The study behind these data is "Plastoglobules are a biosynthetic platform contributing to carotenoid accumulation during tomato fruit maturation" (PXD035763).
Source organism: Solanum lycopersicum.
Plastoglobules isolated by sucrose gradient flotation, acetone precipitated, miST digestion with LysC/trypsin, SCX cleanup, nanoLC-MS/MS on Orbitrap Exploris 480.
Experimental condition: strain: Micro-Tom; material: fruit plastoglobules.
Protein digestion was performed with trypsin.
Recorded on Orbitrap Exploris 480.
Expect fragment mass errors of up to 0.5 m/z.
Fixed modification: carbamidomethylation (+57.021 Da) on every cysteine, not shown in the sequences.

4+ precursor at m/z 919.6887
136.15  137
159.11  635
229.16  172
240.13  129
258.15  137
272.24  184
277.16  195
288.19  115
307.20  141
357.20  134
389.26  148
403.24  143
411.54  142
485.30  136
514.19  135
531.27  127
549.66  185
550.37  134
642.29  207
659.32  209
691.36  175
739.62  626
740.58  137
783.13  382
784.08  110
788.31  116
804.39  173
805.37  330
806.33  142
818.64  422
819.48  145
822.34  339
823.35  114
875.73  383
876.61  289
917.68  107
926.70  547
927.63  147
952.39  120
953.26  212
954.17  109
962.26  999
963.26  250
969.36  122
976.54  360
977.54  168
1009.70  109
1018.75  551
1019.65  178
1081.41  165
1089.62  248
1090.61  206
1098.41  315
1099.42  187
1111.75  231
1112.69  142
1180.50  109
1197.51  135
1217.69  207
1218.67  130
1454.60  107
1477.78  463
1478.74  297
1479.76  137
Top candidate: QCNQQYFEVEQWLATDASPYQLTAIRDLCK
Chance of being right: 0.99
Modified residues: only the fixed ones
Intensity explained: 73%
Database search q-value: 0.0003
Protein: PLAT domain-containing protein (LOC101262805, A0A3Q7G505)
Position in protein: 136-165
Taxon: Solanum lycopersicum
Measured neutral mass: 3674.726 Da
Identified fragments: {"307.20": "y2", "691.36": "y5", "804.39": "y6", "976.54": "y8", "1089.62": "y9", "1217.69": "y10", "1477.78": "y12", "739.62": "y12++", "783.13": "y13++", "818.64": "y14++", "926.70": "y16++", "962.26": "y17++", "1018.75": "y18++", "1111.75": "y19++", "531.27": "b4", "659.32": "b5", "822.34": "b6", "969.36": "b7", "1098.41": "b8", "1197.51": "b9", "1454.60": "b11", "1009.70": "y18-H2O++", "514.19": "b4-NH3", "642.29": "b5-NH3", "805.37": "b6-NH3", "1081.41": "b8-NH3", "1180.50": "b9-NH3", "403.24": "b3 or y3-NH3", "875.73": "y15++ or y7", "952.39": "b7-NH3 or y24+++", "136.15": "imm Y", "159.11": "imm W", "806.33": "b6-NH3 M+1", "823.35": "b6 M+1", "977.54": "y8 M+1", "1090.61": "y9 M+1", "1099.42": "b8 M+1", "1218.67": "y10 M+1", "1478.74": "y12 M+1"}